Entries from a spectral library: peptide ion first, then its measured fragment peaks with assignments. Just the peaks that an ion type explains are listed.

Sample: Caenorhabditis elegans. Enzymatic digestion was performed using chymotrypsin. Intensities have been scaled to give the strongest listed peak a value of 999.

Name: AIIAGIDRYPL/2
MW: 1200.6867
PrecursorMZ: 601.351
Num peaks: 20
157.134 498 a2
171.113 60 int(GI)
185.129 550 b2
201.124 69 int(ID-CO)
211.145 72 y2-H2O
229.118 52 int(ID)
229.155 231 y2
242.150 87 int(IAG)
298.213 175 b3
355.236 47 int(IIAG)
357.178 51 int(AGID)
369.249 42 b4
442.238 44 int(GIDR)
548.321 162 y4
663.347 193 y5
776.432 103 y6
810.484 135 b8
833.452 813 y7
904.490 999 y8
1017.573 420 y9
Est. probability: 0.99

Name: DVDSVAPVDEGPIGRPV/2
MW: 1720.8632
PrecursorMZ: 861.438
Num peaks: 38
141.102 19 int(AP-CO)
169.097 34 int(AP)
187.108 302 a2
197.129 28 y2-H2O
203.066 67 int(DS)
215.103 313 b2
215.139 49 y2
258.145 19 int(SVA)
268.166 19 int(VAP)
284.124 147 int(EGP)
302.135 67 a3
312.119 40 b3-H2O
312.156 52 int(PVD)
330.130 138 b3
371.240 16 y3
373.172 33 int(DSVA)
383.193 47 int(APVD)
399.152 337 b4-H2O
417.162 151 b4
428.262 91 y4
441.199 26 int(PVDE)
488.236 24 a5
498.220 105 b5-H2O
516.231 24 b5
569.257 28 b6-H2O
638.399 77 y6
695.420 290 y7
806.452 32 y8-H2O
824.464 305 y8
921.479 60 y9-H2O
939.490 180 y9
1038.558 63 y10
1117.600 23 y11-H2O
1135.609 999 y11
1188.636 21 y12-H2O
1206.646 486 y12
1305.717 52 y13
1392.747 23 y14
Est. probability: 0.99

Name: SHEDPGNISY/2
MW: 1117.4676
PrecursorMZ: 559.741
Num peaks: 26
110.071 123 imm. H
136.076 353 imm. Y
155.081 47 int(PG)
173.128 44 int(IS-CO)
182.081 793 y1
183.113 85 int(IS-H2O)
200.139 74 int(NI-CO)
201.123 150 int(IS)
225.098 414 b2
228.134 62 int(NI)
251.102 80 y2-H2O
269.113 571 y2
354.141 188 b3
369.145 61 b7 2+
382.136 109 int(HED)
382.209 71 int(PGNI)
451.158 84 b4-H2O
469.168 773 b4
469.241 56 int(PGNIS)
623.242 317 b6
709.289 106 a7
719.273 91 b7-H2O
737.284 999 b7
822.371 93 a8
850.367 214 b8
920.371 45 b9-NH3
Est. probability: 0.99

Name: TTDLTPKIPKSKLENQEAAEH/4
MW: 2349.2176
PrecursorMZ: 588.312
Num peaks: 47
156.077 688 y1
175.108 435 a2
185.092 135 b2-H2O
187.144 53 int(LT-CO)
201.124 296 int(DL-CO)
203.103 232 b2
215.139 72 int(LT)
217.082 83 int(TD)
226.155 770 int(PK)
229.119 233 int(DL)
267.109 151 y2-H2O
285.120 140 y2
300.120 128 b3-H2O
312.156 64 int(TDL-H2O)
318.130 115 b3
327.203 88 int(TPK)
330.166 105 int(TDL)
339.240 306 int(PKI)
356.157 116 y3
427.194 220 y4
431.215 71 b4
440.287 125 int(LTPK)
554.368 72 int(PKSKL)
556.237 122 y5
667.270 65 y6-NH3
683.408 61 int(PKSKLE)
684.294 51 y6
731.868 84 y13-H2O 2+
798.338 129 y7
927.380 184 y8
1040.463 167 y9
1168.556 45 y10
1175.623 166 precursor 2+
1237.579 53 y11-H2O
1255.591 181 y11
1383.685 102 y12
1463.723 178 y13-NH3
1480.739 999 y13
1593.829 121 y14
1721.924 56 y15
1801.947 63 y16-NH3
1818.973 461 y16
1920.023 101 y17
2015.093 58 y18-H2O
2131.119 66 y19-NH3
2148.131 175 y19
2249.176 54 y20
Est. probability: 0.99

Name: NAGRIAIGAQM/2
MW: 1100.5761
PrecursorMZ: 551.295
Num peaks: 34
104.053 84 imm. M
129.066 221 int(AG)
150.058 326 y1
158.092 190 a2
171.113 53 int(IG)
186.087 131 b2
200.103 126 int(AQ)
242.150 54 int(AIG)
257.125 122 int(GAQ)
260.106 551 y2-H2O
278.117 178 y2
292.169 50 b6 2+
332.127 63 y3-NH3
377.223 47 b8 2+
382.184 72 b4-NH3
399.210 182 b4
484.300 75 a5
512.294 99 b5
555.336 164 a6
566.305 110 b6-NH3
583.332 615 b6
668.421 541 a7
679.389 88 b7-NH3
696.415 509 b7
725.442 92 a8
736.411 117 b8-NH3
753.437 790 b8
796.479 999 a9
807.443 54 b9-NH3
824.473 790 b9
899.475 61 y9-NH3
916.503 199 y9
924.537 223 a10
952.531 194 b10
Est. probability: 0.99